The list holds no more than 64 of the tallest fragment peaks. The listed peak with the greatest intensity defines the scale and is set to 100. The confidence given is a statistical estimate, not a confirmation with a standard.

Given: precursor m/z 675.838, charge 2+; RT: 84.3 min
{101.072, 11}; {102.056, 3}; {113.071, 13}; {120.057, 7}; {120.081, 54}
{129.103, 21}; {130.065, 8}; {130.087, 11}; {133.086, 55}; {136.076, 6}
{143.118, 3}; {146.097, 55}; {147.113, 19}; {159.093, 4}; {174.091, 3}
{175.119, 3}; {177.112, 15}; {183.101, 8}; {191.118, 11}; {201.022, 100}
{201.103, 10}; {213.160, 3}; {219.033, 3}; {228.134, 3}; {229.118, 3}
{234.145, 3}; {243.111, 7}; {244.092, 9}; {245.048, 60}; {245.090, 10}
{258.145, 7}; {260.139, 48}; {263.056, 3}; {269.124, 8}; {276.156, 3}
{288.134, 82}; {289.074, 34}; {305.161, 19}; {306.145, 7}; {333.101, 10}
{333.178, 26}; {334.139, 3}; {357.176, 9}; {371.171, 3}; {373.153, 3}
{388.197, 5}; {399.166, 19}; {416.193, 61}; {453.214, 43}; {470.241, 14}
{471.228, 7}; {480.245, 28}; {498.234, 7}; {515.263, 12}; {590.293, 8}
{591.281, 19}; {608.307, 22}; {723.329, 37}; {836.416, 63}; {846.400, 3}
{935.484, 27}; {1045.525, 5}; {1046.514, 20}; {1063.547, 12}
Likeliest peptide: [Delta:H(2)C(2)]-FNQVLDQFGEK (0.85)
Monoisotopic mass: 1349.6616 Da | Explained intensity: 60% | Cleavages seen: 10 of 10 | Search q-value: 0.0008 | Protein match: 26S proteasome non-ATPase regulatory subunit 3 (PSMD3, O43242) | Location: 375-385 | Organism: Homo sapiens | Residues the ladder does not order: none
What each peak is:
y1 +K	147.113
y2 +E	276.156
y3 +G	333.178
y4 +F	480.245
y5 +Q	608.307
y6 +D	723.329
y7 +L	836.416
y8 +V	935.484
y9 +Q	1063.547
b1 +[Delta:H(2)C(2)]-F	174.091
b2 +N	288.134
b3 +Q	416.193
b4 +V	515.263
y1-H2O	129.103
y1-NH3	130.087
y2-H2O	258.145
y5-H2O	590.293
y5-NH3	591.281
y9-H2O	1045.525
y9-NH3	1046.514
b3-NH3	399.166
b4-NH3	498.234
a1	146.097
a2	260.139
a3	388.197
VL internal	213.160
QV internal	228.134
LD internal	229.118
DQ internal	244.092
FGE internal	334.139
LDQ internal	357.176
imm(Q)	101.072
imm(E)	102.056
imm(F)	120.081

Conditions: Species sampled: Homo sapiens. Digestion was done with trypsin. Mass spectrometer Q Exactive, fragmentation HCD.